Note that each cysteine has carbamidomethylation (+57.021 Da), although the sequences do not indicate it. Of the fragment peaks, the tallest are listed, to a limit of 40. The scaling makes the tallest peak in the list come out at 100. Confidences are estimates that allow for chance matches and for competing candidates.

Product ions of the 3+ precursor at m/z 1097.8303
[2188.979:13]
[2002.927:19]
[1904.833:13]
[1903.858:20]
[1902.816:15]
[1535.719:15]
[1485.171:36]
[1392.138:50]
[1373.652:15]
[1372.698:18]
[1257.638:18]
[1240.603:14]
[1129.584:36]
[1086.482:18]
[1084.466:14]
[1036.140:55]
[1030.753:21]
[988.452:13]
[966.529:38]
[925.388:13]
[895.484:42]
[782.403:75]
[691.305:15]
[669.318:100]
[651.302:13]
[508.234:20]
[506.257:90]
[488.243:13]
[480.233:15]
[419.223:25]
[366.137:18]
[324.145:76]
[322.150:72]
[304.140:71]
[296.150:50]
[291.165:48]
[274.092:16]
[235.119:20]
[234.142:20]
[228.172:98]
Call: SPHWGSTYSVSVVETDYDQYALLYSQGSK with an aluminium ion in place of three protons (+23.958 Da) (unlocalised), highly likely, 90%
Interpreted peaks:
y2: 234.142
y3: 291.165
y4: 419.223
y5: 506.257
y6: 669.318
y7: 782.403
y8: 895.484
y9: 966.529
y10: 1129.584
y11: 1257.638
y13: 1535.719
y16: 1904.833
b3: 322.150
b4: 508.234
y5-H2O: 488.243
y6-H2O: 651.302
y11-NH3: 1240.603
y19-H2O++: 1086.482
b3-H2O: 304.140
b10-H2O: 1084.466
a4: 480.233
internal PH: 235.119
internal HW-CO: 296.150
internal HW: 324.145

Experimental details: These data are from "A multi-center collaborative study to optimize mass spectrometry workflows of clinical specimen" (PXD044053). Taxon: Homo sapiens. Protease used: trypsin. The method of fragmentation was HCD.